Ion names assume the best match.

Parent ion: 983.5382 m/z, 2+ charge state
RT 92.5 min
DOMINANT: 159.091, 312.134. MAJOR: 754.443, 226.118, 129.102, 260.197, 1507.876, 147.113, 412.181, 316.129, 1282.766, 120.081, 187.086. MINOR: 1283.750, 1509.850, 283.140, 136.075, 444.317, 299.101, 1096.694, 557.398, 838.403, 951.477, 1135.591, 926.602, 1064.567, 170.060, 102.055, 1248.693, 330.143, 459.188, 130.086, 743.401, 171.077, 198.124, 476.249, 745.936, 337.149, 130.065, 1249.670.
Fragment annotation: 147.113 = y1 +K; 260.197 = y2 +L; 444.317 = y4 +AI; 557.398 = y5 +I; 926.602 = y8 +QQI; 1096.694 = y10 +GL; 1282.766 = y12 +GE; 1507.876 = y14 +PQ; 754.443 = y14++; 330.143 = b2 +(ac)-TW; 459.188 = b3 +E; 129.102 = y1-H2O; 130.086 = y1-NH3; 745.936 = y14-NH3++; 312.134 = b2-H2O; 198.124 = internal-PQ-CO; 226.118 = internal-PQ; 283.140 = internal-PQG; 316.129 = internal-WE; 412.181 = internal-EPQG; 102.055 = immonium E; 159.091 = immonium W
Proposed peptides: {"(ac)-TWEPQGEGLQQIIAILK": "99%"}
Modifications: acetylation on the N-terminus | Theoretical neutral mass: 1965.0571 Da | Precursor error: +2.4 ppm | Bond coverage: 9 of 16 | Organism: Drosophila melanogaster | Observed mass: 1965.062 Da | Residues the ladder does not order: T1-W2, P4-Q5, G6-E7, G8-L9, Q10-I12, A14-I15

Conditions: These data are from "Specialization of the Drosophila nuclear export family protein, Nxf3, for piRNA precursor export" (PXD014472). The analysed material came from Drosophila melanogaster. The study asks how piRNA precursors from dual-strand clusters in Drosophila ovaries are exported from the nucleus, and identifies Bootlegger and Nxf3 as required factors. Nxf3 was immunoprecipitated from wild-type ovaries and its co-purifying proteins were identified by mass spectrometry. Recorded for this sample: strain: w1118; material: ovary; genotype: wild type (control); time: 3-5 days old; treatment: Nxf3 immunoprecipitation; extract: anti-Nxf3 immunoprecipitate, on-bead trypsin digest. Digested with trypsin. The instrument in this experiment was Q Exactive HF; ions were fragmented by HCD.